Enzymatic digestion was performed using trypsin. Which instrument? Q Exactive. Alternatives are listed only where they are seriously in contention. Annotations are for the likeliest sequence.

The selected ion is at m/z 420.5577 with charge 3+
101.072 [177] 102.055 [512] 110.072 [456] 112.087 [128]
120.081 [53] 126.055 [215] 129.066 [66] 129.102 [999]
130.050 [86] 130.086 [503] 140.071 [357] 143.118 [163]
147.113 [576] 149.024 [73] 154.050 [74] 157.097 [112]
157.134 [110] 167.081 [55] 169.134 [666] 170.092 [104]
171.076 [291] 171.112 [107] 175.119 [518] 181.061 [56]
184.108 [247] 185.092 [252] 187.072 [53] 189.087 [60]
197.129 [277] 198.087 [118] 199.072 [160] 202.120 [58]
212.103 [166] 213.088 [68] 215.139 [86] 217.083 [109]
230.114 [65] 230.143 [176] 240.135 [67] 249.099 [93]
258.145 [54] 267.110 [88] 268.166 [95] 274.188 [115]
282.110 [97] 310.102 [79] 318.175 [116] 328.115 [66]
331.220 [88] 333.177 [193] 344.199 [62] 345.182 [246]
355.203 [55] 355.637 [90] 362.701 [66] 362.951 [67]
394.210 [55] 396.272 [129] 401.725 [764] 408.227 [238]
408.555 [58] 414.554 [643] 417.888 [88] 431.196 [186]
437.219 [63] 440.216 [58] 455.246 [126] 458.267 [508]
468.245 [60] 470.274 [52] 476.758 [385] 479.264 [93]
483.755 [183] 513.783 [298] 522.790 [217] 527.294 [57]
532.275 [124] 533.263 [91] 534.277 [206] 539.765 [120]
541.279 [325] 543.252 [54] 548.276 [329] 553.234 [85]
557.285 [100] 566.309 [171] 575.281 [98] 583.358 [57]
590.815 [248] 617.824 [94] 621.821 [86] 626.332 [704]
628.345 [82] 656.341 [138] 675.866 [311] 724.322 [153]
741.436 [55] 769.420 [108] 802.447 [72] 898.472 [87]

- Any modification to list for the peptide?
  No, none to report.

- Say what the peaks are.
  y1 at 147.113; y3 at 333.177; y5 at 533.263; y6++ at 345.182; y7 at 802.447; y7++ at 401.725; y8++ at 458.267; y9++ at 522.790; y10++ at 566.309; b10++ at 557.285; y1-H2O at 129.102; y1-NH3 at 130.086; y2-H2O at 258.145; y9-H2O++ at 513.783; b2-H2O at 198.087; b2-NH3 at 199.072; b3-NH3 at 328.115; b4-H2O at 440.216; b6-H2O++ at 355.203; b8-H2O++ at 455.246; b9-H2O++ at 483.755; b10-H2O++ at 548.276; a1 at 101.072; p-H2O+++ at 414.554; int. LRAE at 470.274; immonium E at 102.055; immonium R-NH3 at 112.087

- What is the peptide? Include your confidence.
  QSEILRAEGEK
Confidence: 99%

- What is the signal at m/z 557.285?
  m/z 557.285: b10++, the first 10 residues (QSEILRAEGE), charge 2+.

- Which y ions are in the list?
  y1, y3, y5, y6, y7, y8, y9 and y10.